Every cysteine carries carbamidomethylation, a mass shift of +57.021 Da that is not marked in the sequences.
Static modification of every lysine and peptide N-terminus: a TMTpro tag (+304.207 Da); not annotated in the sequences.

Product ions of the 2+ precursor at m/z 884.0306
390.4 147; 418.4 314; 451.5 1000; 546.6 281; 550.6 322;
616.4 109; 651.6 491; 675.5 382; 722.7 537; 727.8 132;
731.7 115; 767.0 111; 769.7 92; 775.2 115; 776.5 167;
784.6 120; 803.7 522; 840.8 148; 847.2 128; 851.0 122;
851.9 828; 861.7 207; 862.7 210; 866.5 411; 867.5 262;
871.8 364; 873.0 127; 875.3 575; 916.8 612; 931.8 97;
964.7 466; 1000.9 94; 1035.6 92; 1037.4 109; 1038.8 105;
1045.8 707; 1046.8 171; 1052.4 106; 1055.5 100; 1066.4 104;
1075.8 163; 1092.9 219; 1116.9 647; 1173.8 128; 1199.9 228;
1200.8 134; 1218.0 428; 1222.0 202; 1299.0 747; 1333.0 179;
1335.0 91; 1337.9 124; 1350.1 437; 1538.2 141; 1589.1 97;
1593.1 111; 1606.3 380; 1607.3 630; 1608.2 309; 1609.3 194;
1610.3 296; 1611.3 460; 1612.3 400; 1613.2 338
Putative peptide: LQEQLEATVK
Estimated probability: 99%
Runners-up: n/a
Modified residues: only the fixed ones; Matched intensity: 52%; Bond coverage: 9 of 9; Measured neutral mass: 1766.047 Da; Stretches of unproven order: none
Identified fragments: 390.4 (a1+), 418.4 (b1+), 451.5 (y1+), 546.6 (b2+), 550.6 (y2+), 651.6 (y3+), 675.5 (b3+), 722.7 (y4+), 803.7 (b4+), 851.9 (y5+), 875.3 (p-H2O++), 916.8 (b5+), 964.7 (y6+), 1045.8 (b6+), 1046.8 (b6+ iso1), 1075.8 (y7-NH3+), 1092.9 (y7+), 1116.9 (b7+), 1218.0 (b8+), 1333.0 (y9-NH3+), 1350.1 (y9+)

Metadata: The analysed material came from Homo sapiens. Human cancer cells treated with alkynylated stereoprobes; labelled proteins enriched and analysed by multiplexed chemoproteomic LC-MS/MS on Orbitrap Fusion/Eclipse. Conditions of this sample: strain: Ramos; material: cells. The sample was digested using trypsin. Fragmentation used: CID. Expect fragment mass errors of up to 0.5 m/z.